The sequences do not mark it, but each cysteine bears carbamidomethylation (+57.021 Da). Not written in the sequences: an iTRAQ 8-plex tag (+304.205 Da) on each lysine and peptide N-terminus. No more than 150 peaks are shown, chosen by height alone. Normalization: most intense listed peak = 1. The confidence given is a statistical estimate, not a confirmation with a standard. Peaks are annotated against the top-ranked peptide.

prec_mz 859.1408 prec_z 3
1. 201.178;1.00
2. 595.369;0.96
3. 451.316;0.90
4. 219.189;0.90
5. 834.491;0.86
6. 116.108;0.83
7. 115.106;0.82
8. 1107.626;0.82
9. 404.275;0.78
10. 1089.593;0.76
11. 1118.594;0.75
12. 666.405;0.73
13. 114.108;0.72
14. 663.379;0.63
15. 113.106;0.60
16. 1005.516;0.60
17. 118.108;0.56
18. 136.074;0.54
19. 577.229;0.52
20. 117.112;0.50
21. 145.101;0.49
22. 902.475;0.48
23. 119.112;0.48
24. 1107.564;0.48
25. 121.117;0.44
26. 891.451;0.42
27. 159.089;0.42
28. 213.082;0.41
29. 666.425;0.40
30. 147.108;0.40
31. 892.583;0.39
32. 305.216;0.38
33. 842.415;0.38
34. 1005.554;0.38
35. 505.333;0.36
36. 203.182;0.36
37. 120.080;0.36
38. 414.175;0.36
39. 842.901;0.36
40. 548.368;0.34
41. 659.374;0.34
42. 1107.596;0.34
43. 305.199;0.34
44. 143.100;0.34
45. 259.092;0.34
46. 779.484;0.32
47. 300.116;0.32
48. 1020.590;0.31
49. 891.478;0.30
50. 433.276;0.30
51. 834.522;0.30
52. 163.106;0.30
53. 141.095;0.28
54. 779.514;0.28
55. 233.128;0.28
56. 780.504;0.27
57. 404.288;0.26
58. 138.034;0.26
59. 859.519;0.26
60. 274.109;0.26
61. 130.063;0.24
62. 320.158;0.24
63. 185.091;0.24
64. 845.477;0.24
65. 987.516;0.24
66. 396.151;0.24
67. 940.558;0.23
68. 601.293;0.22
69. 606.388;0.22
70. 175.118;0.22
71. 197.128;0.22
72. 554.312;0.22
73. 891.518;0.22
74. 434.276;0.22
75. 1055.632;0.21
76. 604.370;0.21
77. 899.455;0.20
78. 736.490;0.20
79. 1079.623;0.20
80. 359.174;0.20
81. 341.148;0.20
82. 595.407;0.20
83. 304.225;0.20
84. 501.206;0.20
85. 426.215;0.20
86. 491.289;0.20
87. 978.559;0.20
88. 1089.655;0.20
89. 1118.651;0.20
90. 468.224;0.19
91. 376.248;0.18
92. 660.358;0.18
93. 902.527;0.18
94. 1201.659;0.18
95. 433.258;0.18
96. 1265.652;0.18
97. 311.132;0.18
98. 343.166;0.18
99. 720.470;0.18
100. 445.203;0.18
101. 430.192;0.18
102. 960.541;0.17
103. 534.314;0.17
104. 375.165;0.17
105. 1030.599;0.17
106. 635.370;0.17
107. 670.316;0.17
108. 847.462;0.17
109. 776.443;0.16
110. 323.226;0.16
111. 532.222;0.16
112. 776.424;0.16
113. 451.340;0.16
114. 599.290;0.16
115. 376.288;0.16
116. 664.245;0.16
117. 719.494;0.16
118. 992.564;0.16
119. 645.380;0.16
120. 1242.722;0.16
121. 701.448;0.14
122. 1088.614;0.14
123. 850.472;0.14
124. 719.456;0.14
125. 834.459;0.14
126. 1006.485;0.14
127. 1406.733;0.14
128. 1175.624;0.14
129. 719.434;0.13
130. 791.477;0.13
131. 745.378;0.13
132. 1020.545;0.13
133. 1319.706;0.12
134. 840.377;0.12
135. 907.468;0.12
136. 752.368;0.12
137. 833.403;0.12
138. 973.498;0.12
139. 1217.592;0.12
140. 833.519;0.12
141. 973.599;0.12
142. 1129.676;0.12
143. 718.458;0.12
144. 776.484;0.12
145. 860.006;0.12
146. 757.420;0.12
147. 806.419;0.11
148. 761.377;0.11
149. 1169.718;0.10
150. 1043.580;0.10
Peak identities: 113.106: reporter; 114.108: reporter; 115.106: reporter; 116.108: reporter; 117.112: reporter; 118.108: reporter; 119.112: reporter; 121.117: reporter; 136.074: imm. Y; 159.089: imm. W; 300.116: int. SPD; 376.288: a(1); 404.275: b(1); 451.316: y(1); 505.333: b(2); 595.369: y(3); 606.388: b(3); 666.405: y(4); 701.448: b(4)-H2O; 719.456: b(4); 779.484: y(5); 834.491: b(5); 892.583: y(6); 992.564: a(6); 1020.545: b(6); 1055.632: y(7); 1089.593: b(7)-H2O; 1107.596: b(7); 1406.733: b(10)
Candidate peptides:
* VTTLDWSPDSNYLLAGSK [99%]
Mods: only the fixed ones
Elemental formula: C102[13C]14H183N27[15N]2O36
Monoisotopic mass: 2574.3791 Da
Precursor error: +8.3 ppm
Share of listed intensity explained: 32%
Bond coverage: 14 of 17
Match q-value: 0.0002
Neutral mass: 2574.401 Da

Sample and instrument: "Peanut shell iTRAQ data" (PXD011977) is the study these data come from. This sample is of Arachis hypogaea origin. iTRAQ-labelled peptides pooled, fractionated by high-pH (pH 9.8) reversed-phase HPLC on a Prominence system, fractions analysed on a TripleTOF 5600. Recorded for this sample: run type: fraction series; material: shell; extract: high-pH reversed-phase peptide fraction; itraq channels: mixed treatment conditions. Protein cleavage by trypsin. Data acquired on TripleTOF 5600.